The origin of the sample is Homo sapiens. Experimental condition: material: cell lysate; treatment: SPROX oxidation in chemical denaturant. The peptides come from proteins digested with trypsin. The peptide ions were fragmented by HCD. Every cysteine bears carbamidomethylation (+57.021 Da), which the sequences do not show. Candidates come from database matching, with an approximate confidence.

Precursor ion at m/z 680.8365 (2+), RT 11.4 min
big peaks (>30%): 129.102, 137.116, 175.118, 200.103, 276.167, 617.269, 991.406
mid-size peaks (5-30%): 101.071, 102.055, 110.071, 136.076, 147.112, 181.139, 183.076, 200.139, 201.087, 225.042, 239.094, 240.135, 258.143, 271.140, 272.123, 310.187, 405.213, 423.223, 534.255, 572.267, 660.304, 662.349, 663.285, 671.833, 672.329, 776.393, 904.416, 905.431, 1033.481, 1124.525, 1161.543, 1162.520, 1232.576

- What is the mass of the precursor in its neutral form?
  Using (m/z − 1.00728) × 2, the mass is 1359.658 Da.

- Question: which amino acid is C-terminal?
  It is arginine (R).

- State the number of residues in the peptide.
  Peptide length = 11 residues.

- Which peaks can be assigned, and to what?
  y1+ 175.118; y2+ 276.167; precursor-NH3++ 672.329; y10+ 1232.576; y4+ 534.255; y8+ 1033.481; y3+ 405.213; y9+ 1161.543; y5+ 663.285; Imm-Q 101.071; y7+ 905.431; precursor-H2O++ 671.833; y9-H2O++ 572.267; b2+ 200.139; y6+ 776.393; Imm-E 102.055; b3-H2O+ 310.187

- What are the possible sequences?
  1. KAQQELEEQ[+0.9840]TR, probability 99%

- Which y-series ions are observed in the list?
  y1, y2, y3, y4, y5, y6, y7, y8, y9 and y10.

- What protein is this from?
  Moesin (MSN, P26038), residues 360 to 370.

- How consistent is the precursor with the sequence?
  The error is -3.4 ppm, given a calculated m/z of 680.8388.

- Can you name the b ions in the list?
  b2.